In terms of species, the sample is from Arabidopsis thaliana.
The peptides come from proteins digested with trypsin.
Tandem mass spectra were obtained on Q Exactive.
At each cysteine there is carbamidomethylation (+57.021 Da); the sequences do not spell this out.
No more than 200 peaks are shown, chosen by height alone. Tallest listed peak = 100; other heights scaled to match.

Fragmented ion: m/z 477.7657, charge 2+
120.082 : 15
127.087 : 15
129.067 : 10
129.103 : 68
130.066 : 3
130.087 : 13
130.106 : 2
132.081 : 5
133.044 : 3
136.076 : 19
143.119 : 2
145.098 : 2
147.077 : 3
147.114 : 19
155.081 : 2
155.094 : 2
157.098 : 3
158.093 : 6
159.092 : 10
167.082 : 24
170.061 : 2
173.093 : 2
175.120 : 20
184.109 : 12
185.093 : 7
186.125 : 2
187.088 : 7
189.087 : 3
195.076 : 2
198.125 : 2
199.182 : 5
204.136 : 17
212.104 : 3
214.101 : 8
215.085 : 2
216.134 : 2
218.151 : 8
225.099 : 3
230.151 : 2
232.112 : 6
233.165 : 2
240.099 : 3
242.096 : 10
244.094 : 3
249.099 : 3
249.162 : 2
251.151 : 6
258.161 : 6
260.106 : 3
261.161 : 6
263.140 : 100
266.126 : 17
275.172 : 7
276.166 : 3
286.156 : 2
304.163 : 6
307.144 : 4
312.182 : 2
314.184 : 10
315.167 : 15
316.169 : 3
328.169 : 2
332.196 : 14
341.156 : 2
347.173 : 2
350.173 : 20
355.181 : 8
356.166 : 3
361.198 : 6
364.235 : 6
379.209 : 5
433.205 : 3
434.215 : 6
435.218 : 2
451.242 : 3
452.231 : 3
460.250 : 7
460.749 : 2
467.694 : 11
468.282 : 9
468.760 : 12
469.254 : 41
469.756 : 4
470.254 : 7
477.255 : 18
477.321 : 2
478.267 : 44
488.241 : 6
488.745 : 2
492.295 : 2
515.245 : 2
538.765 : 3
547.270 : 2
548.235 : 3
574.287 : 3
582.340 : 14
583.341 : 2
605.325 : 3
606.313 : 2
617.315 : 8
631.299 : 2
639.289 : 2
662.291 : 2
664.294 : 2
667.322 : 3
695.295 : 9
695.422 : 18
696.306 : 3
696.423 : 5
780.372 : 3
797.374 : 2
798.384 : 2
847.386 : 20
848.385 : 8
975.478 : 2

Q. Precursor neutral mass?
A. Evaluating 2 × (m/z − 1.00728) gives 953.517 Da.

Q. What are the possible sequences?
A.
1. QMLIHQGK 99%

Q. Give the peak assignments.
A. 129.103 -> y1-H2O, 130.087 -> y1-NH3, 130.106 -> y1-H2O iso1, 147.114 -> y1, 186.125 -> y2-H2O, 204.136 -> y2, 232.112 -> a2, 242.096 -> b2-H2O, 260.106 -> b2, 314.184 -> y3-H2O, 315.167 -> y3-NH3, 316.169 -> y3-NH3 iso1, 332.196 -> y3, 355.181 -> b3-H2O, 356.166 -> b3-NH3, 364.235 -> LIH internal, 379.209 -> IHQ internal, 451.242 -> y4-H2O, 452.231 -> y4-NH3, 468.760 -> precursor-H2O 2+, 469.254 -> y4, 470.254 -> y4 iso1, 492.295 -> LIHQ internal, 582.340 -> y5, 583.341 -> y5 iso1, 605.325 -> b5-H2O, 606.313 -> b5-NH3, 695.422 -> y6, 696.423 -> y6 iso1

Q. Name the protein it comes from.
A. Ubiquitin receptor RAD23c (RAD23C, Q84L31), residues 44 to 51; number of other genes with the same peptide: 5.

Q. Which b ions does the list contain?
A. b2.